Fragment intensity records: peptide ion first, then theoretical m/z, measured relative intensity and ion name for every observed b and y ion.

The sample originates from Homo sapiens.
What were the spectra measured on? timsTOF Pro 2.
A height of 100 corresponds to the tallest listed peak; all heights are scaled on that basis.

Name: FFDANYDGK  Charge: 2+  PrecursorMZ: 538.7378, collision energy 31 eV
[204.134,12%] y2
[295.144,11%] b2
[319.161,19%] y3
[410.171,17%] b3
[482.225,26%] y4
[595.251,13%] b5
[596.267,49%] y5
[667.305,35%] y6
[758.314,9%] b6
[782.332,100%] y7
[929.400,26%] y8
[930.363,7%] b8

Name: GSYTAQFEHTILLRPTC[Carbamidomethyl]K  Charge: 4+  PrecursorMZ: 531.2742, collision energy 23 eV
[684.377,83%] y11++
[757.911,95%] y12++
[857.459,100%] y14++
[887.513,71%] y7
[908.473,81%] b16++

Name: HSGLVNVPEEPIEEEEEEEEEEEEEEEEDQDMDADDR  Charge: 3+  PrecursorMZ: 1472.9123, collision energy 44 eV
[395.204,51%] b4
[405.173,82%] y3
[591.237,80%] y5
[707.383,100%] b7
[722.277,44%] y6
[1272.658,49%] b12
[1282.046,64%] b22++
[1411.088,5%] b24++
[1475.610,66%] b25++

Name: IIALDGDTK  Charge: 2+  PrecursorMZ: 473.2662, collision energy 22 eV
[227.175,4%] b2
[298.213,3%] b3
[363.187,3%] y3
[420.209,7%] y4
[526.324,2%] b5
[535.236,11%] y5
[583.345,2%] b6
[648.320,20%] y6
[698.372,4%] b7
[719.357,100%] y7
[799.420,3%] b8
[832.441,17%] y8

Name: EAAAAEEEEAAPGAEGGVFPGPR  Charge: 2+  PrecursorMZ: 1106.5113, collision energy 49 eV
[272.124,78%] b3
[329.193,90%] y3
[343.161,65%] b4
[414.198,70%] b5
[543.241,67%] b6
[573.314,79%] y5
[672.284,35%] b7
[729.404,49%] y7
[786.426,36%] y8
[801.326,60%] b8
[915.468,40%] y9
[930.369,57%] b9
[986.505,67%] y10
[1001.406,70%] b10
[1043.527,58%] y11
[1072.443,22%] b11
[1140.580,70%] y12
[1211.617,100%] y13
[1411.696,41%] y15

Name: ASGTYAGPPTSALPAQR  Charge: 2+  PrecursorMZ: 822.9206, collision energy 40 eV
[471.267,100%] y4
[655.389,26%] y6
[742.421,11%] y7
[940.521,16%] y9
[1037.574,44%] y10
[1094.595,31%] y11
[1165.632,28%] y12
[1174.574,24%] b13

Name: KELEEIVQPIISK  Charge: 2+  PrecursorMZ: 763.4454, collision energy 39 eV
[234.145,64%] y2
[258.145,56%] b2
[347.229,48%] y3
[371.229,38%] b3
[500.271,31%] b4
[557.366,40%] y5
[629.314,22%] b5
[685.424,37%] y6
[742.398,42%] b6
[784.493,86%] y7
[841.467,41%] b7
[897.577,24%] y8
[969.525,100%] b8
[1026.619,19%] y9
[1155.662,45%] y10
[1179.662,85%] b10
[1268.746,15%] y11
[1292.746,26%] b11
[1397.789,27%] y12

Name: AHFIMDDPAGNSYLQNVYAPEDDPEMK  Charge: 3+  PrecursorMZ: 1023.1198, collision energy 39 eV
[356.172,39%] b3
[358.165,38%] b6++
[469.256,33%] b4
[480.703,36%] y8++
[504.249,36%] y4
[585.256,32%] b11++
[600.296,27%] b5
[619.276,38%] y5
[628.772,45%] b12++
[647.287,37%] y11++
[710.304,36%] b13++
[715.323,43%] b6
[734.303,29%] y6
[766.846,94%] b14++
[768.338,34%] y13++
[824.880,34%] y14++
[830.350,84%] b7
[830.875,39%] b15++
[863.345,44%] y7
[887.896,75%] b16++
[927.403,24%] b8
[937.431,62%] b17++
[960.398,100%] y8
[998.440,23%] b9
[1018.962,39%] b18++
[1031.435,51%] y9
[1035.460,41%] y18++
[1054.481,48%] b19++
[1055.462,34%] b10
[1119.505,38%] y20++
[1169.504,49%] b11
[1177.018,24%] y21++
[1194.498,54%] y10
[1256.536,8%] b12
[1282.555,22%] b23++
[1293.567,19%] y11
[1407.610,20%] y12
[1419.600,16%] b13
[1535.668,21%] y13

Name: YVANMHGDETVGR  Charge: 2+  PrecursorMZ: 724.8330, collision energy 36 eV
[232.140,100%] y2
[263.139,54%] b2
[432.257,36%] y4
[579.260,53%] b5
[676.326,49%] y6
[716.318,34%] b6
[733.348,43%] y7
[870.406,97%] y8
[888.367,38%] b8
[1001.447,32%] y9
[1017.409,46%] b9
[1115.490,24%] y10
[1186.527,29%] y11

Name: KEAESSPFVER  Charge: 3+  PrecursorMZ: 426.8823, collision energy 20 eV
[324.179,100%] y5++
[367.695,72%] y6++
[403.230,66%] y3
[458.225,94%] b4
[550.298,42%] y4
[632.289,67%] b6
[647.351,42%] y5
[876.410,37%] b8

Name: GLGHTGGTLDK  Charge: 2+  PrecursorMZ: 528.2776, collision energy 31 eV
[365.193,32%] b4
[375.224,49%] y3
[466.241,44%] b5
[476.271,60%] y4
[523.262,80%] b6
[580.284,32%] b7
[590.314,70%] y6
[681.331,50%] b8
[691.362,100%] y7
[794.416,31%] b9
[828.421,44%] y8
[885.442,66%] y9
[909.442,65%] b10

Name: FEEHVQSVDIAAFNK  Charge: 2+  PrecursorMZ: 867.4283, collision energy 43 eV
[261.156,26%] y2
[277.118,16%] b2
[406.161,19%] b3
[408.224,26%] y3
[479.261,63%] y4
[543.220,62%] b4
[550.298,53%] y5
[642.288,100%] b5
[663.382,35%] y6
[770.347,76%] b6
[778.409,17%] y7
[857.379,20%] b7
[877.478,51%] y8
[956.447,12%] b8
[964.510,40%] y9
[1071.474,16%] b9
[1092.568,40%] y10
[1184.558,10%] b10
[1191.637,13%] y11
[1255.595,28%] b11
[1326.632,15%] b12
[1457.738,12%] y13
[1473.701,4%] b13
[1587.744,7%] b14

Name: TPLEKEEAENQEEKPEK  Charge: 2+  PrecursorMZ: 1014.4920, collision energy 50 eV
[373.208,33%] y3
[441.234,20%] b4
[501.303,100%] y4
[569.329,21%] b5
[630.346,41%] y5
[827.415,14%] b7
[1130.532,13%] y9
[1527.681,29%] b13